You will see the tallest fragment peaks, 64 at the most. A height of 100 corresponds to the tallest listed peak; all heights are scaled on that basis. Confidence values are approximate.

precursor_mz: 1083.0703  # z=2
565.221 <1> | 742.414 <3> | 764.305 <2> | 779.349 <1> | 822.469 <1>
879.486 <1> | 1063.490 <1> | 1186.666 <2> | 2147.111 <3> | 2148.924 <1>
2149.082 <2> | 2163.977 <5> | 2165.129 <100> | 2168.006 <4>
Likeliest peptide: SQSFDLTLSPPLHPSQAALR - 90%
Modified residues: none
Formula: C96H153N27O30
Calculated monoisotopic mass: 2164.1277 Da
Precursor error: -0.7 ppm
Protein: Cyclic di-GMP effector protein PopA (popA, A0A0H3C8I4)
Position in protein: 93-112
Organism: Caulobacter vibrioides
Precursor neutral mass: 2164.126 Da
Annotation: b5+ (565.22); y7+ (742.41); b7+ (779.35); y8+ (879.49); y11+ (1186.67); p+ (2165.13)

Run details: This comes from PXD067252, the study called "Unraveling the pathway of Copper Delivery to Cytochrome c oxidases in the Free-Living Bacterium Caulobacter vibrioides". Species of origin: Caulobacter vibrioides NA1000. Experimental condition: strain: NA1000; material: whole cells. Digestion: trypsin. Which instrument? timsTOF Pro.